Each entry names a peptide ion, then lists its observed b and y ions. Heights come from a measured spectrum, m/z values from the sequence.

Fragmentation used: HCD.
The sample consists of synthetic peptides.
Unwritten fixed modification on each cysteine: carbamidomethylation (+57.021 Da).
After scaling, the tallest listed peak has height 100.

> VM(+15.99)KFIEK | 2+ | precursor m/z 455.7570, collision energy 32
147.113	77	y1
247.111	14	b2
276.155	23	y2
332.705	4	y5²⁺
375.206	9	b3
389.239	36	y3
406.223	46	y6²⁺
522.274	14	b4
536.308	83	y4
664.403	100	y5
811.438	32	y6

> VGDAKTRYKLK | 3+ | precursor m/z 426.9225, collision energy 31
147.113	8	y1
157.097	5	b2
260.197	6	y2
272.124	2	b3
468.803	4	y7²⁺
504.322	25	y8²⁺
510.285	4	b9²⁺
561.835	15	y9²⁺
566.827	1	b10²⁺
590.346	100	y10²⁺
808.504	4	y6

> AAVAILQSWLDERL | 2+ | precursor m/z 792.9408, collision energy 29
132.102	1	y1
143.081	7	b2
242.150	61	b3
288.203	11	y2
313.187	87	b4
417.246	29	y3
426.271	54	b5
523.767	2	y8²⁺
532.273	20	y4
539.355	14	b6
580.309	3	y9²⁺
645.357	17	y5
667.414	4	b7
754.446	4	b8
831.436	28	y6
918.468	69	y7
1046.526	72	y8
1159.611	100	y9
1272.695	39	y10
1343.732	27	y11
1442.800	3	y12

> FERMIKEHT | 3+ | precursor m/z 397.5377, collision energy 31
120.066	38	y1
129.066	4	y2²⁺
217.113	30	b3²⁺
257.124	45	y2
257.635	2	y4²⁺
277.118	11	b2
282.634	4	b4²⁺
386.167	14	y3
403.223	2	b6²⁺
433.219	93	b3
457.747	13	y7²⁺
467.744	4	b7²⁺
514.262	35	y4
522.269	100	y8²⁺
536.274	48	b8²⁺
564.260	38	b4
627.346	6	y5
677.344	7	b5
758.387	4	y6
805.439	11	b6
934.482	6	b7